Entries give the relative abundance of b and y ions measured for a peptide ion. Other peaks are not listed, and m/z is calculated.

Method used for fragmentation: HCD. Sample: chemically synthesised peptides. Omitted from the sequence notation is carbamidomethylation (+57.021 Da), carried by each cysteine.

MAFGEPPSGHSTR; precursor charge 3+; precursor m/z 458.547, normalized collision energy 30
```text
[175.119, 2] "y1"
[203.085, 10] "b2"
[250.632, 1] "y4++"
[276.167, 1] "y2"
[279.143, 1] "y5++"
[322.659, 1] "y6++"
[350.153, 1] "b3"
[363.199, 2] "y3"
[371.186, 12] "y7++"
[407.175, 1] "b4"
[419.712, 100] "y8++"
[484.233, 1] "y9++"
[500.258, 1] "y4"
[512.744, 3] "y10++"
[557.279, 3] "y5"
[586.278, 3] "y11++"
[621.797, 1] "y12++"
[644.311, 5] "y6"
[741.364, 17] "y7"
[838.417, 21] "y8"
[1024.481, 3] "y10"
```

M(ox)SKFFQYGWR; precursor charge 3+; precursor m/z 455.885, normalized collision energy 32
```text
[175.119, 31] "y1"
[181.103, 1] "y2++"
[209.614, 4] "y3++"
[235.075, 4] "b2"
[291.145, 4] "y4++"
[355.174, 7] "y5++"
[361.198, 18] "y2"
[363.170, 4] "b3"
[393.186, 2] "b6++"
[418.220, 100] "y3"
[502.243, 2] "y7++"
[510.238, 9] "b4"
[566.290, 3] "y8++"
[581.283, 97] "y4"
[609.806, 1] "y9++"
[657.307, 6] "b5"
[709.342, 15] "y5"
[785.365, 3] "b6"
[856.410, 14] "y6"
[1003.478, 11] "y7"
```

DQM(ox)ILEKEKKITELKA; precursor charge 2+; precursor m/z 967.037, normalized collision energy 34
```text
[218.150, 57] "y2"
[244.093, 81] "b2"
[331.234, 23] "y3"
[391.128, 100] "b3"
[460.277, 9] "y4"
[504.212, 32] "b4"
[561.324, 18] "y5"
[617.296, 5] "b5"
[674.408, 9] "y6"
[771.977, 5] "y13++"
[801.924, 11] "b13++"
[802.503, 7] "y7"
[858.466, 21] "b14++"
[922.514, 20] "b15++"
[930.598, 8] "y8"
[1059.641, 9] "y9"
[1187.736, 11] "y10"
[1316.778, 13] "y11"
[1429.862, 7] "y12"
```

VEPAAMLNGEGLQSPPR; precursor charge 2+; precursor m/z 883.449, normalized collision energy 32
```text
[175.119, 19] "y1"
[229.118, 17] "b2"
[272.172, 6] "y2"
[369.224, 55] "y3"
[456.257, 35] "y4"
[468.245, 12] "b5"
[584.309, 14] "y11++"
[584.315, 14] "y5"
[599.286, 7] "b6"
[712.370, 6] "b7"
[754.421, 41] "y7"
[769.393, 27] "y15++"
[883.434, 45] "b9"
[883.463, 45] "y8"
[940.485, 44] "y9"
[1054.528, 100] "y10"
[1167.612, 72] "y11"
[1298.652, 42] "y12"
[1369.689, 37] "y13"
[1537.779, 22] "y15"
```

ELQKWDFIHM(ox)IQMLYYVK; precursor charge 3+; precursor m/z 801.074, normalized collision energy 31
```text
[147.113, 19] "y1"
[243.134, 9] "b2"
[246.181, 17] "y2"
[371.193, 7] "b3"
[409.245, 12] "y3"
[572.308, 9] "y4"
[599.306, 6] "b9++"
[671.338, 17] "y10++"
[672.824, 6] "b10++"
[685.367, 7] "b5"
[729.366, 2] "b11++"
[793.395, 10] "b12++"
[801.415, 100] "y12++"
[816.432, 11] "y6"
[858.915, 21] "b13++"
[858.928, 21] "y13++"
[915.458, 8] "b14++"
[944.491, 13] "y7"
[947.462, 5] "b7"
[951.968, 17] "y14++"
[996.989, 2] "b15++"
[1016.015, 15] "y15++"
[1057.575, 13] "y8"
[1060.546, 9] "b8"
[1080.044, 5] "y16++"
[1204.610, 7] "y9"
```

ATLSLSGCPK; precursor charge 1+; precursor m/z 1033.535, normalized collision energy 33
```text
[147.113, 14] "y1"
[173.092, 7] "b2"
[244.166, 100] "y2"
[286.176, 10] "b3"
[373.208, 37] "b4"
[404.196, 52] "y3"
[461.218, 82] "y4"
[486.292, 11] "b5"
[548.250, 95] "y5"
[573.324, 15] "b6"
[630.346, 8] "b7"
[661.334, 31] "y6"
[748.366, 41] "y7"
[790.376, 18] "b8"
[861.450, 21] "y8"
```

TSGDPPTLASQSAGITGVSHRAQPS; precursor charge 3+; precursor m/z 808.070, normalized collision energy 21
```text
[189.087, 21] "b2"
[203.103, 5] "y2"
[246.108, 3] "b3"
[361.135, 59] "b4"
[458.188, 9] "b5"
[469.744, 1] "y9++"
[520.268, 1] "y10++"
[656.289, 2] "b7"
[684.355, 2] "y14++"
[695.358, 2] "y6"
[748.384, 2] "y15++"
[769.373, 6] "b8"
[782.390, 3] "y7"
[791.900, 10] "y16++"
[827.419, 17] "y17++"
[840.410, 3] "b9"
[883.961, 6] "y18++"
[934.485, 5] "y19++"
[938.480, 2] "y9"
[983.011, 30] "y20++"
[1031.537, 100] "y21++"
[1039.528, 1] "y10"
[1089.051, 5] "y22++"
[1110.554, 4] "b23++"
[1117.562, 24] "y23++"
```

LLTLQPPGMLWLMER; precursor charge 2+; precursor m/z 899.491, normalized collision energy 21
```text
[175.119, 1] "y1"
[227.175, 2] "b2"
[304.162, 1] "y2"
[328.223, 10] "b3"
[435.202, 2] "y3"
[441.307, 8] "b4"
[548.286, 2] "y4"
[566.786, 1] "y9++"
[569.366, 49] "b5"
[615.312, 28] "y10++"
[666.419, 3] "b6"
[679.341, 3] "y11++"
[734.365, 2] "y5"
[735.883, 2] "y12++"
[786.407, 4] "y13++"
[847.449, 1] "y6"
[951.533, 1] "b9"
[1035.511, 1] "y8"
[1132.564, 5] "y9"
[1229.617, 100] "y10"
[1250.697, 1] "b11"
[1357.676, 8] "y11"
[1470.760, 1] "y12"
```